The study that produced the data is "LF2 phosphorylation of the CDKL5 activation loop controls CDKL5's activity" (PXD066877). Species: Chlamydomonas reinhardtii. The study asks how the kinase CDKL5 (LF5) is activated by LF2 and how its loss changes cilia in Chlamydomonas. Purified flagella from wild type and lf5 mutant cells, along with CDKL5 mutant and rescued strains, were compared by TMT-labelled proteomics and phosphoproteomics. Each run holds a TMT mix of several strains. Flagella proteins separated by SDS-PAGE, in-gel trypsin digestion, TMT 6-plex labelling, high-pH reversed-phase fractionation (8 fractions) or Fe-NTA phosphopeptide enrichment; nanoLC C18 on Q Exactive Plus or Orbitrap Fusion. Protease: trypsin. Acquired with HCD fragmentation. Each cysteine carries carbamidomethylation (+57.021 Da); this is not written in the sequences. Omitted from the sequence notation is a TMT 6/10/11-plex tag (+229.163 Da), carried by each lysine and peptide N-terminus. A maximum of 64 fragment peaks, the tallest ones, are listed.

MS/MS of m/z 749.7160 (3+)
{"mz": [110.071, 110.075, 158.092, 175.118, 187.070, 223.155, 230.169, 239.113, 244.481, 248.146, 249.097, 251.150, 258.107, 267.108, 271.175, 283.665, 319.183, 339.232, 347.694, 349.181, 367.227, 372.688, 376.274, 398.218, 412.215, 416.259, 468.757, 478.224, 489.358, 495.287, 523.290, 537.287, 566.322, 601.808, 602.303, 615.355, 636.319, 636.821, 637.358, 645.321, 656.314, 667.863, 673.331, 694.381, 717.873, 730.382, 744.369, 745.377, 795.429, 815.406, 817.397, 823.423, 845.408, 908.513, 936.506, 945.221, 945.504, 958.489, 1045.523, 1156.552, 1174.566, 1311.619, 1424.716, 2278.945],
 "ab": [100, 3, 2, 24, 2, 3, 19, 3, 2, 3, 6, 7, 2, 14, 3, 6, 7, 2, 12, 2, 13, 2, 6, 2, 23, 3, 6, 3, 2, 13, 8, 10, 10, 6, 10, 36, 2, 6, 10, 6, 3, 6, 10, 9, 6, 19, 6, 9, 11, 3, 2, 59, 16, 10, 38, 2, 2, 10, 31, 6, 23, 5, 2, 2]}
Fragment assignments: 110.07 = immonium H, 823.42 = b6, 936.51 = b7, 615.36 = y6, 1045.52 = y10, 175.12 = y1, 1174.57 = y11, 412.22 = b6^2, 230.17 = intact tag, 730.38 = y7, 845.41 = y8, 267.11 = internal HE, 495.29 = b2, 367.23 = b1, 347.69 = b5^2, 795.43 = a6, 637.36 = b4, 566.32 = b3, 958.49 = y9, 537.29 = b8^2, 908.51 = a7, 694.38 = b5, 251.15 = internal LH, 319.18 = b4^2, 1156.55 = y11-18, 601.81 = b9^2, 283.67 = b3^2, 645.32 = b10^2, 468.76 = b7^2, 249.10 = internal HE-18, 1311.62 = y12, 223.16 = internal LH-28, 239.11 = internal HE-28, 416.26 = y4, 248.15 = b2^2, 656.31 = y12^2, 271.18 = y2-17, 187.07 = internal GE, 258.11 = internal AGE, 339.23 = a1, 1424.72 = y13, 636.32 = b10-18^2, 158.09 = y1-17
Candidates:
1) HQAAGELHESIDDAQGAIR (confidence 0.99)
Modified residues: only the fixed ones
Matched intensity: 86%
Bond coverage: 15 of 18
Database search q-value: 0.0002
Source protein: Intraflagellar transport protein 172 (IFT172, Q5DM57)
Taxon: Chlamydomonas reinhardtii
Observed mass: 2246.126 Da
Order taken from the database: A14-Q15, G16-I18